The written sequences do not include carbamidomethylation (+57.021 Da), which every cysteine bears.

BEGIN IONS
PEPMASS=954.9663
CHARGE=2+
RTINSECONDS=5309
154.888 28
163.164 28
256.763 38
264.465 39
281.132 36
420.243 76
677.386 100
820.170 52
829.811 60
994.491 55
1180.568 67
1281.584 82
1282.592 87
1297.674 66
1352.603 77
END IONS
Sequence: IADGSIATADMAN(deam)SAVTTAK
Estimated confidence: 0.90
Modified residues: deamidation on N13
Theoretical neutral mass: 1907.9146 Da
Precursor error: +1.8 ppm
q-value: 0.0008
From protein: Cell wall surface anchor family protein (Bd2872, Q6MJA9)
Measured neutral mass: 1907.918 Da
Residues whose order the peaks leave open: I1-A7, A9-D10, M11-N13, S14-V16, T17-K20
Peak assignments:
420.243 → y4
677.386 → y7
994.491 → y10
1180.568 → y12
1281.584 → y13
1282.592 → y13 M+1

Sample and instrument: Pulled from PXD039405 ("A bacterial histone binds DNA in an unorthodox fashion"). Sample conditions: organism: Bdellovibrio bacteriovorus; material: cells; extract: whole cell extract; method: Q Exactive, HCD, 120 min gradient. Protein cleavage by trypsin. MS2 fragmentation method: HCD.